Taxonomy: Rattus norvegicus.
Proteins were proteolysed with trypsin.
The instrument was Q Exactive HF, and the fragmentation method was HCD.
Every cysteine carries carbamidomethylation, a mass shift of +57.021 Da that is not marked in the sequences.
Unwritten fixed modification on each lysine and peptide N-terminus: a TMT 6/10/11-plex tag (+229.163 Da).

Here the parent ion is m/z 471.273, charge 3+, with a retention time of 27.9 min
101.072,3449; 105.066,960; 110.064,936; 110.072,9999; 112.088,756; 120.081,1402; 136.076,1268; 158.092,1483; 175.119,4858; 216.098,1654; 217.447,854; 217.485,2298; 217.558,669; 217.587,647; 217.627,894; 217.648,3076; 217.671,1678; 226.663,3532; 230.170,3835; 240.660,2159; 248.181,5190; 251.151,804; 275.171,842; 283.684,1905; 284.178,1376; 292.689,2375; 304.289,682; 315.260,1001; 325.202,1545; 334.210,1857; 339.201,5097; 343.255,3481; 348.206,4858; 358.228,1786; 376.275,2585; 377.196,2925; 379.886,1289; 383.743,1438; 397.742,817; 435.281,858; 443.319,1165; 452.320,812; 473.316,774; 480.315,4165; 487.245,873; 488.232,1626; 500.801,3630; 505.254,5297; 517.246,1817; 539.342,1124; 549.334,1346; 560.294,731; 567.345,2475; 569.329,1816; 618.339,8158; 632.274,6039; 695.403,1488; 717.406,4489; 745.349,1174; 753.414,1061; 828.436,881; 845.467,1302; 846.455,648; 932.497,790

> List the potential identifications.
- LHSQVLQAMR: very high

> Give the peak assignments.
110.072 -> Imm-H; 618.339 -> y5; 505.254 -> y4; 339.201 -> b4-H2O^2; 175.119 -> y1; 348.206 -> b4^2; 717.406 -> y6; 480.315 -> b2; 230.170 -> whole tag; 343.255 -> b1; 101.072 -> Imm-Q; 377.196 -> y3; 567.345 -> b3; 240.660 -> b2^2; 216.098 -> int. SQ; 488.232 -> y4-NH3; 695.403 -> b4; 158.092 -> y1-NH3; 284.178 -> b3^2; 549.334 -> b3-H2O; 845.467 -> y7; 315.260 -> a1; 828.436 -> y7-NH3; 487.245 -> y4-H2O; 275.171 -> b3-H2O^2; 397.742 -> b5^2; 452.320 -> a2; 932.497 -> y8; 112.088 -> Imm-R-NH3

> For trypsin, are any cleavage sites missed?
None present.